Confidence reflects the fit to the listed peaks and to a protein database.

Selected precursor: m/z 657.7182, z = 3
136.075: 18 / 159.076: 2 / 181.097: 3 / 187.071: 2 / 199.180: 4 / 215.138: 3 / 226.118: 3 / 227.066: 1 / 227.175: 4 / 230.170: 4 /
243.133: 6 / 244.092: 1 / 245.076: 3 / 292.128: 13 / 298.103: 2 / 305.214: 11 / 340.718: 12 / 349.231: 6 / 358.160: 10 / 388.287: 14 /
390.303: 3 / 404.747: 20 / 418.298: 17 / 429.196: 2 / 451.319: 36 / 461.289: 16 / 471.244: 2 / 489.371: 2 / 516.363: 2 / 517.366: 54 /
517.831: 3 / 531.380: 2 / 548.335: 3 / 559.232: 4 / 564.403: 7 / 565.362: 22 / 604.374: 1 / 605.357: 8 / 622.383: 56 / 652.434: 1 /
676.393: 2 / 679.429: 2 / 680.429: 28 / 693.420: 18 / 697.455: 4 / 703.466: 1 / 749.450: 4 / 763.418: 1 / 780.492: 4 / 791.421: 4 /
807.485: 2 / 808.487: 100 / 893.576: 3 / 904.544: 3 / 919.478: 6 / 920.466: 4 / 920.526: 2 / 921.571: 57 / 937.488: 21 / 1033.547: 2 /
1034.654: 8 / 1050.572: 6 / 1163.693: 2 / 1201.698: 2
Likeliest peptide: (tmtpro)-LVYQIIEDAGNK(tmtpro)
Posterior probability: 99%
Modified residues: a TMTpro tag on the N-terminus and a TMTpro tag on K12 | Elemental formula: C77[13C]14H149N17[15N]4O26 | Monoisotopic mass: 1970.1334 Da | Share of listed intensity explained: 83% | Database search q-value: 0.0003 | From protein: DNA-directed RNA polymerase III subunit RPC6 (POLR3F, Q9H1D9) | Organism: Homo sapiens | Order not fixed by the main ion series: none
Peaks accounted for: {"y1": 451.319, "y2": 565.362, "y3": 622.383, "y4": 693.420, "y6": 937.488, "y7": 1050.572, "b1": 418.298, "b2": 517.366, "b3": 680.429, "b4": 808.487, "b5": 921.571, "b6": 1034.654, "b7": 1163.693, "y2-NH3": 548.335, "y3-H2O": 604.374, "y3-NH3": 605.357, "y4-NH3": 676.393, "y5-NH3": 791.421, "y6-H2O": 919.478, "y6-NH3": 920.466, "y7-NH3": 1033.547, "b5-NH3": 904.544, "a1": 390.303, "a2": 489.371, "a3": 652.434, "a4": 780.492, "a5": 893.576, "int DA-CO": 159.076, "int DA": 187.071, "int II-CO": 199.180, "int IE-CO": 215.138, "int ED-H2O": 227.066, "int II": 227.175, "int IE": 243.133, "int DAG": 244.092, "int ED": 245.076, "int YQ": 292.128, "int IED": 358.160, "int IEDA": 429.196, "int IIED": 471.244, "Imm-Y": 136.075, "whole tag": 305.214}

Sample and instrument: Sample organism: Homo sapiens. Recorded for this sample: strain: GSC456; material: glioblastoma stem cells; health: glioblastoma; fraction: 04. The sample was digested using trypsin. For these measurements the instrument was Orbitrap Fusion Lumos and fragmentation was done by HCD.